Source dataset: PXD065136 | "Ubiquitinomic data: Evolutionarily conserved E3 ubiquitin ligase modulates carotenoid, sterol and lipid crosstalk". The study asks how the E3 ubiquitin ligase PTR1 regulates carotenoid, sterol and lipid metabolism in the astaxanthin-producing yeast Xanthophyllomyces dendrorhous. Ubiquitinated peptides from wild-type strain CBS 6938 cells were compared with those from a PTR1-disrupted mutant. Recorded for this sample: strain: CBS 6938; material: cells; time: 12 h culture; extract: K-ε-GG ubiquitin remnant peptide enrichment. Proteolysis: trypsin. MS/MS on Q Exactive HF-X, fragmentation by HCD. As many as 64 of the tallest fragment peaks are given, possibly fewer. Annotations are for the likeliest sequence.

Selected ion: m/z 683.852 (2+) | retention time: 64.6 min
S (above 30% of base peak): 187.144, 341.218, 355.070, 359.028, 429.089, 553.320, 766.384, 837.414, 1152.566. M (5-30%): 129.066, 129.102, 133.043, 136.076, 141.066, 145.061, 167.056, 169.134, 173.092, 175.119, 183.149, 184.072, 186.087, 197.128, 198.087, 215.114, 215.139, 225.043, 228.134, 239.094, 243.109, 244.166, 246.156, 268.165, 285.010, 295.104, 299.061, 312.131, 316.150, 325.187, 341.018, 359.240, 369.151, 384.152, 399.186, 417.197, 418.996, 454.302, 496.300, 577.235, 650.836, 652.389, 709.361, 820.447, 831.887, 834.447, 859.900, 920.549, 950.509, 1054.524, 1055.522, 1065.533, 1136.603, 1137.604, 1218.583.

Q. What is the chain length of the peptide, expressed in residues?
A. Its length is 13 residues.

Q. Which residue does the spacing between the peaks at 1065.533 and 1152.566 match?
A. The step is 87.033; serine (S) has residue mass 87.032 and matches it.

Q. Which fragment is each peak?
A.
136.076: Imm-Y
175.119: y1
187.144: a2
197.128: b2-H2O
215.139: b2
316.150: int LSD
399.186: b4-H2O
417.197: b4
709.361: y6
766.384: y7
837.414: y8
950.509: y9
1065.533: y10
1152.566: y11

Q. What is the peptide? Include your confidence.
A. TLSDLAGSYAVNR [very high]

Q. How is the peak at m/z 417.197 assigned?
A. Assignment for m/z 417.197: b4, i.e. the first 4 residues (TLSD), charge 1+.

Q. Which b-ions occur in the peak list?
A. b2 and b4.

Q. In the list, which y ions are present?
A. y1, y6, y7, y8, y9, y10 and y11.

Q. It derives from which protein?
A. 1 domain protein (A0A0F7SSN5), residues 400 to 412.